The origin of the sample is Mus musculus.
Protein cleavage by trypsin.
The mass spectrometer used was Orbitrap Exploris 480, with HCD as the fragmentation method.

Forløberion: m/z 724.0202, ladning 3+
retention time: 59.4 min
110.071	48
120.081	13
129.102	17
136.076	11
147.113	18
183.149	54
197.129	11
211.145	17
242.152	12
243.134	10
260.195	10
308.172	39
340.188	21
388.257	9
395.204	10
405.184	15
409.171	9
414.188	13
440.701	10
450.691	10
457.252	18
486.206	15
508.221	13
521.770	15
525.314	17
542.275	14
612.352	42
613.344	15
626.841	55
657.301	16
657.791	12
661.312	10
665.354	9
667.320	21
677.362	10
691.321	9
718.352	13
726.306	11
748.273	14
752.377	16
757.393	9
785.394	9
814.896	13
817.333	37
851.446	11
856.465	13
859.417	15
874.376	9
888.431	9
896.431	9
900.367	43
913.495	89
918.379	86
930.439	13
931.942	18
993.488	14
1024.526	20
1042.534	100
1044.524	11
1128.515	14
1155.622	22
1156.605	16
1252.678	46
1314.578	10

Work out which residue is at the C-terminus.
K, that is, lysine.

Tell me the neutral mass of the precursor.
That works out to 2169.039 Da: (m/z − 1.00728) × 3.

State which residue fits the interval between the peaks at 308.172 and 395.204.
Observed difference: 87.032. Matching residue: serine (S). Residue mass: 87.032.

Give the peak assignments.
110.071 (imm(H)), 120.081 (imm(F)), 129.102 (y1-H2O), 147.113 (y1), 183.149 (int PI-CO), 211.145 (int PI), 242.152 (int QL), 243.134 (int IE), 260.195 (y2), 308.172 (b3), 340.188 (int PIE), 388.257 (y3), 395.204 (b4), 409.171 (b7++), 450.691 (b8-H2O++), 457.252 (y8++), 508.221 (b9++), 521.770 (y9++), 525.314 (y4), 542.275 (b5), 612.352 (y5), 626.841 (y11++), 657.301 (b6), 657.791 (b12++), 667.320 (y17+++), 677.362 (y12++), 718.352 (prec-NH3+++), 757.393 (y13++), 814.896 (y14++), 817.333 (b7), 856.465 (y7), 888.431 (y15++), 900.367 (b8-H2O), 913.495 (y8), 918.379 (b8), 931.942 (y16++), 1024.526 (y9-H2O), 1042.534 (y9), 1128.515 (b10), 1155.622 (y10), 1252.678 (y11), 1314.578 (b12)

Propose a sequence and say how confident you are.
VAHSFN(deam)C(cam)TPIEGMLSHQLK (prob. 99%)